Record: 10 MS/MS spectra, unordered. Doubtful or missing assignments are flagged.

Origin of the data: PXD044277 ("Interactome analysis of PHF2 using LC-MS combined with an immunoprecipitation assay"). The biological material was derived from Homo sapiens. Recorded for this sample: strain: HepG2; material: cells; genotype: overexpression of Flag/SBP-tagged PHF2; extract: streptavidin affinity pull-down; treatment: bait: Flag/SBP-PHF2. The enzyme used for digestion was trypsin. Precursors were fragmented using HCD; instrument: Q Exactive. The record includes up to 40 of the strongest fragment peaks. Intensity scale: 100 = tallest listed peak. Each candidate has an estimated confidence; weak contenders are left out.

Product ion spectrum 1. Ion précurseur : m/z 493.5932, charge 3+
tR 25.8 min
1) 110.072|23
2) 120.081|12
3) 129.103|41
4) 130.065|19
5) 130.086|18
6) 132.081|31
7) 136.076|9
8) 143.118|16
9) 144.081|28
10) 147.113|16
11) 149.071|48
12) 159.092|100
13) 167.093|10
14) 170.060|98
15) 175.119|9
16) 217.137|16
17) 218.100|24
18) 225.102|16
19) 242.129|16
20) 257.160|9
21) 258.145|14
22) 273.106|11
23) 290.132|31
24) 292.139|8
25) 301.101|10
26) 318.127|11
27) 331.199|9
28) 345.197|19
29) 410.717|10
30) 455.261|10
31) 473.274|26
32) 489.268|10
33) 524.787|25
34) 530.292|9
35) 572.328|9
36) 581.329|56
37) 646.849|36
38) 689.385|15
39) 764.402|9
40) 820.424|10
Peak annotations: 147.113 = y1 +K, 473.274 = y4 +PTQ, 764.402 = y6 +PH(+57.02), 489.268 = y8^2+ +GR, 524.787 = y9^2+ +A, 581.329 = y10^2+ +L, 646.849 = y11^2+ +M, 318.127 = b2 +WM, 129.103 = y1-H2O, 130.086 = y1-NH3, 257.160 = y2-H2O, 258.145 = y2-NH3, 455.261 = y4-H2O, 572.328 = y10-H2O^2+, 290.132 = a2, 292.139 = internal-PH(+57.02), 110.072 = H immonium, 159.092 = W immonium
Likeliest peptide: WMLAGRPH(+57.02)PTQK (0.75)

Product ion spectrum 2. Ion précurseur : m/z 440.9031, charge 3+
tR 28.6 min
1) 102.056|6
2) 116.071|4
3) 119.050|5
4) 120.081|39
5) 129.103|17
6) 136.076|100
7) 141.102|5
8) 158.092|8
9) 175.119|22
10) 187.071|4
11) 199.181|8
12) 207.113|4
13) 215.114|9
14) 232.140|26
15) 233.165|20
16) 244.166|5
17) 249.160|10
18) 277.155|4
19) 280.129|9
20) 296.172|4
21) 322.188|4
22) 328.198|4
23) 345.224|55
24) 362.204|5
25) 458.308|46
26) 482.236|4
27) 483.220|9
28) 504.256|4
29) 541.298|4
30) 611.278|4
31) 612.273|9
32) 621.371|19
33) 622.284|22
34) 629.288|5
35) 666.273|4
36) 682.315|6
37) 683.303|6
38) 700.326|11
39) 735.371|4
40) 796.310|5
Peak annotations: 175.119 = y1 +R, 232.140 = y2 +G, 345.224 = y3 +I, 458.308 = y4 +L, 621.371 = y5 +Y, 504.256 = y9^2+, 629.288 = b5, 700.326 = b6 +A, 215.114 = y2-NH3, 328.198 = y3-NH3, 296.172 = b2-H2O, 482.236 = b4-H2O, 483.220 = b4-NH3, 611.278 = b5-H2O, 682.315 = b6-H2O, 683.303 = b6-NH3, 158.092 = a1, 187.071 = internal-AD, 249.160 = internal-YL-CO, 277.155 = internal-YL, 102.056 = E immonium, 136.076 = Y immonium
Likeliest peptide: (+57.02)-QKADEAYLIGR (0.40); else QK(+57.02)ADEAYLIGR (0.30)
The doubt is over which residue is modified.

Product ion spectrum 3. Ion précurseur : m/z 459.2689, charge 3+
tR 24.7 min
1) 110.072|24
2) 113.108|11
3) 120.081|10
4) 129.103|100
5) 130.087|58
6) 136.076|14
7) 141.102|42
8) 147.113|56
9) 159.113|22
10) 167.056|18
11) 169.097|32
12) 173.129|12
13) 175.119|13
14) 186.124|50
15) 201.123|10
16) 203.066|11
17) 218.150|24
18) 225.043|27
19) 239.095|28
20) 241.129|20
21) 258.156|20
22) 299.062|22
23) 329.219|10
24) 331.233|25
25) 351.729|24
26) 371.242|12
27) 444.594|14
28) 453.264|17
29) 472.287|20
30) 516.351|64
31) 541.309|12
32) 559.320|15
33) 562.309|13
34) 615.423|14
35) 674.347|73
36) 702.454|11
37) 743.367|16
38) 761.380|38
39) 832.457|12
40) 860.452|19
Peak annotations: 147.113 = y1 +K, 218.150 = y2 +A, 331.233 = y3 +L, 516.351 = y4 +K(+57.02), 615.423 = y5 +V, 702.454 = y6 +S, 351.729 = y6^2+, 258.156 = b2 +TR, 371.242 = b3 +L, 186.124 = b3^2+, 472.287 = b4 +T, 559.320 = b5 +S, 674.347 = b6 +D, 761.380 = b7 +S, 860.452 = b8 +V, 129.103 = y1-H2O, 130.087 = y1-NH3, 201.123 = y2-NH3, 241.129 = b2-NH3, 541.309 = b5-H2O, 743.367 = b7-H2O, 832.457 = a8, 453.264 = prec-H2O^3+, 203.066 = internal-SD
Likeliest peptide: TRLTSDSVK(+57.02)LAK (0.90)
Molecular formula: C58H106N18O20

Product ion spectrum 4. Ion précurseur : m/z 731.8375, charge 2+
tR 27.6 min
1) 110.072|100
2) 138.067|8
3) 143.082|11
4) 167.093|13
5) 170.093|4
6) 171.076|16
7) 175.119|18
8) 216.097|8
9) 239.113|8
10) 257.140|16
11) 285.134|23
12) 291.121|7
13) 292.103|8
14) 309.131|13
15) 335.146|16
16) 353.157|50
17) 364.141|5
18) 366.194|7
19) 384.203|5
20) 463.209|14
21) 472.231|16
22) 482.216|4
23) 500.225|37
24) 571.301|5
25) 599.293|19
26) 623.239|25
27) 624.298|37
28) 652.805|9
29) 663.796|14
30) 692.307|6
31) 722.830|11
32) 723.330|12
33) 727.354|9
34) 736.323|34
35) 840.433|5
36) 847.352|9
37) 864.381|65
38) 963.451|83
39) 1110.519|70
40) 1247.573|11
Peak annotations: 175.119 = y1 +R, 463.209 = y3 +C(+57.02)Q, 623.239 = y4 +C(+57.02), 736.323 = y5 +L, 864.381 = y6 +Q, 963.451 = y7 +V, 1110.519 = y8 +F, 1247.573 = y9 +H, 624.298 = y9^2+, 216.097 = b2 +(+57.02)-GT, 353.157 = b3 +H, 500.225 = b4 +F, 599.293 = b5 +V, 727.354 = b6 +Q, 840.433 = b7 +L, 847.352 = y6-NH3, 335.146 = b3-H2O, 482.216 = b4-H2O, 472.231 = a4, 571.301 = a5, 722.830 = prec-H2O^2+, 723.330 = prec-NH3^2+, 239.113 = internal-TH, 257.140 = internal-HF-CO, 285.134 = internal-HF, 384.203 = internal-HFV, 110.072 = H immonium
Likeliest peptide: (+57.02)-GTHFVQLC(+57.02)C(+57.02)QR (0.70)

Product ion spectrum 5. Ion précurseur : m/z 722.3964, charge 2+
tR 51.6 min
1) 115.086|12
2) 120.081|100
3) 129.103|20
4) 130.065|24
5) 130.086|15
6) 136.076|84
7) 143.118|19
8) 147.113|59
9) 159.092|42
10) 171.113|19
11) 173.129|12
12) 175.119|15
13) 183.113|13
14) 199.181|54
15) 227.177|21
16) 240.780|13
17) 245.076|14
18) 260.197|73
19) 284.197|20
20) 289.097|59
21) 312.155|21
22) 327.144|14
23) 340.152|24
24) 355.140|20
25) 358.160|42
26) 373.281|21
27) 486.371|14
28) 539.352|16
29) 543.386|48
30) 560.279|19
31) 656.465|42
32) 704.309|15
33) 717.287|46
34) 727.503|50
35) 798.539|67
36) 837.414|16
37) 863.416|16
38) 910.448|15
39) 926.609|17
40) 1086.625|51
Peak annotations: 147.113 = y1 +K, 260.197 = y2 +L, 373.281 = y3 +I, 486.371 = y4 +L, 543.386 = y5 +G, 656.465 = y6 +L, 727.503 = y7 +A, 798.539 = y8 +A, 926.609 = y9 +Q, 1086.625 = y10 +C(+57.02), 245.076 = b2 +(+27.99)-ES, 358.160 = b3 +L, 717.287 = b6 +C(+57.02)QA, 129.103 = y1-H2O, 130.086 = y1-NH3, 340.152 = b3-H2O, 143.118 = internal-LG-CO, 171.113 = internal-LG, 199.181 = internal-LI-CO, 227.177 = internal-LI, 284.197 = internal-LGL, 289.097 = internal-C(+57.02)Q
Likeliest peptide: (+27.99)-ESLC(+57.02)QAALGLILK (0.90)
Molecular formula: C63H110N16O20S

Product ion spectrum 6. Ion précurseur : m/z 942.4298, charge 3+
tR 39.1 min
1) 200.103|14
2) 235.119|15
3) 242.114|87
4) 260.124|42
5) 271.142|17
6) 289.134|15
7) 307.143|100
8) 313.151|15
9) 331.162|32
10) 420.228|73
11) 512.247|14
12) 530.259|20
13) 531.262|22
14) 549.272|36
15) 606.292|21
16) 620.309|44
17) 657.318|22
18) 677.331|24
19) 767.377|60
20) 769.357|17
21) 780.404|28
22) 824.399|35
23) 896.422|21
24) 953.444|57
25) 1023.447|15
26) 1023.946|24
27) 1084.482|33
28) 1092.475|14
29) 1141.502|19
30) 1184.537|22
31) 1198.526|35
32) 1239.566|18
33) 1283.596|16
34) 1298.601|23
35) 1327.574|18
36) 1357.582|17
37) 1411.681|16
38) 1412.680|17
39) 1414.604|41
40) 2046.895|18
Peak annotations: 307.143 = y2 +C(+57.02)K, 420.228 = y3 +L, 549.272 = y4 +E, 620.309 = y5 +A, 767.377 = y6 +F, 953.444 = y7 +E(+57.02), 1084.482 = y8 +M, 1198.526 = y9 +N, 1327.574 = y10 +E, 1414.604 = y11 +S, 1023.447 = y17^2+, 1283.596 = y22^2+, 260.124 = b3 +TSA, 331.162 = b4 +A, 530.259 = b6 +QA, 780.404 = b8 +IH, 1298.601 = b13, 1411.681 = b14 +L, 289.134 = y2-H2O, 531.262 = y4-H2O, 1239.566 = y21-NH3^2+, 242.114 = b3-H2O, 313.151 = b4-H2O, 512.247 = b6-H2O, 200.103 = internal-AQ, 235.119 = internal-HP, 271.142 = internal-AAQ, 1023.946 = y17^2+ iso1, 1412.680 = b14 iso1
Likeliest peptide: TSAAQAIHPGC(+57.02)GFLSENME(+57.02)FAELC(+57.02)K (0.55); else TSAAQAIHPGC(+57.02)GFLSENMEFAE(+57.02)LC(+57.02)K (0.10)
The doubt is over which residue is modified.

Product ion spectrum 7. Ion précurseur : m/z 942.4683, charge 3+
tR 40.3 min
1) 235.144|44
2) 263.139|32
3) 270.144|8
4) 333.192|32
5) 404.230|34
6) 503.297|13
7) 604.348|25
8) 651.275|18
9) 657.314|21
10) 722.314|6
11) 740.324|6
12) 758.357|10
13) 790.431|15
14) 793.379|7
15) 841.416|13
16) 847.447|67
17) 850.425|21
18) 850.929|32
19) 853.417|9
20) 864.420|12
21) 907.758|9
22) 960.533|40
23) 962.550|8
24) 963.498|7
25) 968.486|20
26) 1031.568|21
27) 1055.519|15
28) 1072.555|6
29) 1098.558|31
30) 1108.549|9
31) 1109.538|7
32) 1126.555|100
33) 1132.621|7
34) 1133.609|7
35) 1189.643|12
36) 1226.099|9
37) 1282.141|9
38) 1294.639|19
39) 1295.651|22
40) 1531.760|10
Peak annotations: 333.192 = y2 +WK, 404.230 = y3 +A, 503.297 = y4 +V, 604.348 = y5 +T, 790.431 = y6 +W, 847.447 = y7 +G, 960.533 = y8 +L, 1031.568 = y9 +A, 1132.621 = y10 +T, 1189.643 = y11 +G, 1531.760 = y15, 850.425 = y17^2+ +PA, 1282.141 = y25^2+, 263.139 = b2 +YV, 968.486 = b8, 1055.519 = b9 +S, 1126.555 = b10 +A, 1294.639 = b12 +PA, 793.379 = y16-NH3^2+, 841.416 = y17-H2O^2+, 1108.549 = b10-H2O, 1109.538 = b10-NH3, 235.144 = a2, 1098.558 = a10, 270.144 = internal-PAT, 850.929 = y17^2+ iso1, 1295.651 = b12 iso1
Likeliest peptide: YVLTGRYDSAPATD(-18.01)GSGTALGWTVAWK (0.70); else YVLTGRYDSAPATDGS(-18.01)GTALGWTVAWK (0.10); else YVLTGRYDSAPAT(-18.01)DGSGTALGWTVAWK (0.05)
The doubt is over which residue is modified.

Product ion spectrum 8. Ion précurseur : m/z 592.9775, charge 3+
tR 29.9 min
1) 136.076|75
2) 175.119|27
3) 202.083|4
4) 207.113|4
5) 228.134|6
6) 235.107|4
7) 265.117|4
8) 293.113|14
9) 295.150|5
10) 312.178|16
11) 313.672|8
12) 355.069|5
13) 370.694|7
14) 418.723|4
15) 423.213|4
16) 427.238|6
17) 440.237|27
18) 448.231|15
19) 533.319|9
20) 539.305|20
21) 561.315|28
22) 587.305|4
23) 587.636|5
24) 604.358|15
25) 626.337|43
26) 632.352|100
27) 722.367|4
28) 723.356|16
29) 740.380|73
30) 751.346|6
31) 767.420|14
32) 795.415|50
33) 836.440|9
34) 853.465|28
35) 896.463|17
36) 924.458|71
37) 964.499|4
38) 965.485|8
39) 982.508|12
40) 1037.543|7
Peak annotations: 175.119 = y1 +R, 312.178 = y2 +H, 440.237 = y3 +Q, 539.305 = y4 +V, 626.337 = y5 +S, 313.672 = y5^2+, 740.380 = y6 +N, 370.694 = y6^2+, 853.465 = y7 +L, 427.238 = y7^2+, 982.508 = y8 +E, 448.231 = b3 +(+57.02)-RAY, 561.315 = b4 +I, 632.352 = b5 +A, 795.415 = b6 +Y, 924.458 = b7 +E, 1037.543 = b8 +L, 295.150 = y2-NH3, 423.213 = y3-NH3, 722.367 = y6-H2O, 723.356 = y6-NH3, 836.440 = y7-NH3, 418.723 = y7-NH3^2+, 964.499 = y8-H2O, 965.485 = y8-NH3, 533.319 = a4, 604.358 = a5, 767.420 = a6, 896.463 = a7, 587.305 = prec-NH3^3+, 202.083 = internal-NS, 207.113 = internal-AY-CO, 228.134 = internal-LN, 235.107 = internal-AY, 265.117 = internal-YE-CO, 293.113 = internal-YE, 136.076 = Y immonium, 587.636 = prec-NH3^3+ iso1
Likeliest peptide: (+57.02)-RAYIAYELNSVQHR (0.65)

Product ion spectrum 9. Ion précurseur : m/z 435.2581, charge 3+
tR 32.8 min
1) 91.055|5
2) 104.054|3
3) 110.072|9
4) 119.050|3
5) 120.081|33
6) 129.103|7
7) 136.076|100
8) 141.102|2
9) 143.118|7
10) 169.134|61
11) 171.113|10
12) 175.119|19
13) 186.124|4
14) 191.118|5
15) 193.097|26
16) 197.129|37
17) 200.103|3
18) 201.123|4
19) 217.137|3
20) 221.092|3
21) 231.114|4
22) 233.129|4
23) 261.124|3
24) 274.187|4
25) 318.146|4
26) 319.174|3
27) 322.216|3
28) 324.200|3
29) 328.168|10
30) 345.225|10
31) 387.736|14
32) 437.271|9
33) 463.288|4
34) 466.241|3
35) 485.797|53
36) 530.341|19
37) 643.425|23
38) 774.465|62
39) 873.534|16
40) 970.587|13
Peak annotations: 175.119 = y1 +R, 274.187 = y2 +V, 345.225 = y3 +A, 530.341 = y4 +K(+57.02), 643.425 = y5 +I, 322.216 = y5^2+, 774.465 = y6 +M, 387.736 = y6^2+, 873.534 = y7 +V, 437.271 = y7^2+, 970.587 = y8 +P, 485.797 = y8^2+, 324.200 = y8^3+, 171.113 = b2 +IG, 143.118 = a2, 169.134 = internal-PV-CO, 193.097 = internal-GY-CO, 197.129 = internal-PV, 221.092 = internal-GY, 231.114 = internal-VM, 233.129 = internal-YP-CO, 261.124 = internal-YP, 318.146 = internal-GYP, 328.168 = internal-PVM, 104.054 = M immonium, 136.076 = Y immonium
Likeliest peptide: IGYPVMIK(+57.02)AVR (0.90)
Molecular formula: C60H102N16O14S

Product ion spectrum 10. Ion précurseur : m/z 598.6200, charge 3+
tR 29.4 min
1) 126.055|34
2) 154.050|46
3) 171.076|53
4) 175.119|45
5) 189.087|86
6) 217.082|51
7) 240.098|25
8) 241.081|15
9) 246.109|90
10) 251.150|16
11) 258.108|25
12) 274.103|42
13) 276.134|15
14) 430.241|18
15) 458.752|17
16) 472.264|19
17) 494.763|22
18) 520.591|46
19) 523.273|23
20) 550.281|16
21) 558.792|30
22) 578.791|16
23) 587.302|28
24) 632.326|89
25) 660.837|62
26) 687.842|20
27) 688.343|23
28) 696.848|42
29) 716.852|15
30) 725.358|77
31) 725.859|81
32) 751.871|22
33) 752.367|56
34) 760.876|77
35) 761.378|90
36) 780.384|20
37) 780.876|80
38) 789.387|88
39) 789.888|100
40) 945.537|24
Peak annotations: 175.119 = y1 +R, 430.241 = y7^2+, 494.763 = y8^2+ +E, 558.792 = y9^2+ +Q, 632.326 = y10^2+ +F, 696.848 = y11^2+ +E, 760.876 = y12^2+ +Q, 274.103 = b2 +SE(+57.02), 472.264 = y4-NH3, 550.281 = y9-NH3^2+, 687.842 = y11-H2O^2+, 751.871 = y12-H2O^2+, 752.367 = y12-NH3^2+, 246.109 = a2, 688.343 = y11-H2O^2+ iso1, 761.378 = y12^2+ iso1
Likeliest peptide: SE(+57.02)QEFQEQLESARR (0.15); else SEQEFQEQLE(+57.02)SARR (0.15); else SEQEFQE(+57.02)QLESARR (0.15); else SEQE(+57.02)FQEQLESARR (0.15)
The doubt is over which residue is modified.